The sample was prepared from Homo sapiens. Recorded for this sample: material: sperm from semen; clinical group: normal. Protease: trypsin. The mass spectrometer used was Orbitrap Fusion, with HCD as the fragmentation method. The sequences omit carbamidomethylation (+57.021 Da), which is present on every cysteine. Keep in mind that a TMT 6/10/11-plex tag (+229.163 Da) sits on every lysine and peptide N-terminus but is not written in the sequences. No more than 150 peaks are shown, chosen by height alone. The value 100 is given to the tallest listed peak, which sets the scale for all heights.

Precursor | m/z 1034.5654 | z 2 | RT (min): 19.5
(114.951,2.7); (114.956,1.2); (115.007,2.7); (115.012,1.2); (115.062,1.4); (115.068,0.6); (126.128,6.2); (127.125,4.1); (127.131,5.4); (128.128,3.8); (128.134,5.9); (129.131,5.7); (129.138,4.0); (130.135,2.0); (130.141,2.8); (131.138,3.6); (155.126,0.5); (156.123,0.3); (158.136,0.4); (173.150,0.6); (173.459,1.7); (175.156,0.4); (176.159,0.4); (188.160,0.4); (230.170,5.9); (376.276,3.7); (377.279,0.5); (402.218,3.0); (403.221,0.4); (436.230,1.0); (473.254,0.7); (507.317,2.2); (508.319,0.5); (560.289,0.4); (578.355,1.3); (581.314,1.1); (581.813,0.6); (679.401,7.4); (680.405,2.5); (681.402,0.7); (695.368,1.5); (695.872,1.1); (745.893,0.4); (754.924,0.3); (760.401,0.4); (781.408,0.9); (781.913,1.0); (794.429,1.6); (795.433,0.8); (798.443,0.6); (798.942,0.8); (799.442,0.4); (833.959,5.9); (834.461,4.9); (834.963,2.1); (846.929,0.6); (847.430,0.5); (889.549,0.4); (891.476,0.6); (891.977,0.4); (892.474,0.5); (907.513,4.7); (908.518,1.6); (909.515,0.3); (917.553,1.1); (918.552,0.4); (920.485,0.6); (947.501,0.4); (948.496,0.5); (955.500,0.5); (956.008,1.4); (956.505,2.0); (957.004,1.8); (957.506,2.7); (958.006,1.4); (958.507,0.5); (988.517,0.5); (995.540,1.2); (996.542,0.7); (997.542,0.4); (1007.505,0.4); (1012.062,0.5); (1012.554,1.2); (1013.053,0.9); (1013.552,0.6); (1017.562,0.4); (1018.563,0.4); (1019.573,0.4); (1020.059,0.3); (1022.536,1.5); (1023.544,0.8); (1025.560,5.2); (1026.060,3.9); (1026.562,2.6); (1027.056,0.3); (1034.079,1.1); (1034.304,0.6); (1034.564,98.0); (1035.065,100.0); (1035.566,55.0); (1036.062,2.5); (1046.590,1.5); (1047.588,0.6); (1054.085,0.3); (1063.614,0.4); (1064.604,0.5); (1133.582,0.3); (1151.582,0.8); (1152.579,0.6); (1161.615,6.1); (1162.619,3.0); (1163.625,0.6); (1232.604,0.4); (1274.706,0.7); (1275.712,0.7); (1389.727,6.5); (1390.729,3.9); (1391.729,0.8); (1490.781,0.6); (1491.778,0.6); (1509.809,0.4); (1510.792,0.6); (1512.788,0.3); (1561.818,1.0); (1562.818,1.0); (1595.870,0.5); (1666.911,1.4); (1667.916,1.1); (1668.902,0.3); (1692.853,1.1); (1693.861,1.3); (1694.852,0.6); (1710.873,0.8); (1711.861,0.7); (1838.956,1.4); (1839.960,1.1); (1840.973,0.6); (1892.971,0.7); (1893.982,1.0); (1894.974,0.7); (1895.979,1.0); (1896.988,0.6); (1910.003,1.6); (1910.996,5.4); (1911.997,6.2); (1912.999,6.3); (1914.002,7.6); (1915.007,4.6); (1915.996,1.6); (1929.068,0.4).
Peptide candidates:
- GDASKEDIDTAMK [secure]
Chemical formula: C79[13C]12H153N18[15N]3O30S
Neutral mass: 2067.116 Da
Peak labels: tag reporter = 126.128 | tag reporter = 127.125 | tag reporter = 127.131 | tag reporter = 128.128 | tag reporter = 128.134 | tag reporter = 129.131 | tag reporter = 129.138 | tag reporter = 130.135 | tag reporter = 130.141 | tag reporter = 131.138 | tag ion = 230.170 | y1 = 376.276 | y1+i = 377.279 | b2 = 402.218 | b2+i = 403.221 | b3 = 473.254 | y2 = 507.317 | y2+i = 508.319 | b4 = 560.289 | y3 = 578.355 | b7^2 = 581.314 | b7^2+i = 581.813 | y4 = 679.401 | y4+i = 680.405 | y4+2i = 681.402 | b9^2 = 695.368 | b9^2+i = 695.872 | b10^2 = 745.893 | y9^2 = 754.924 | b11^2 = 781.408 | b11^2+i = 781.913 | y5 = 794.429 | y5+i = 795.433 | y10^2 = 798.443 | y10^2+i = 798.942 | y10^2+2i = 799.442 | y11^2 = 833.959 | y11^2+i = 834.461 | y11^2+2i = 834.963 | b12^2 = 846.929 | b12^2+i = 847.430 | a5 = 889.549 | y12^2 = 891.476 | y12^2+i = 891.977 | y12^2+2i = 892.474 | y6 = 907.513 | y6+i = 908.518 | y6+2i = 909.515 | b5 = 917.553 | b5+i = 918.552 | y7 = 1022.536 | y7+i = 1023.544 | precursor-H2O^2 = 1025.560 | precursor-H2O^2+i = 1026.060 | precursor-H2O^2+2i = 1026.562 | precursor-H2O^2+3i = 1027.056 | precursor^2 = 1034.564 | precursor^2+i = 1035.065 | precursor^2+2i = 1035.566 | precursor^2+3i = 1036.062 | b6 = 1046.590 | b6+i = 1047.588 | y8-H2O = 1133.582 | y8 = 1151.582 | y8+i = 1152.579 | b7 = 1161.615 | b7+i = 1162.619 | b7+2i = 1163.625 | b8 = 1274.706 | b8+i = 1275.712 | b9 = 1389.727 | b9+i = 1390.729 | b9+2i = 1391.729 | b10 = 1490.781 | b10+i = 1491.778 | b11 = 1561.818 | b11+i = 1562.818 | y10 = 1595.870 | y11 = 1666.911 | y11+i = 1667.916 | b12 = 1692.853 | b12+i = 1693.861 | b12+2i = 1694.852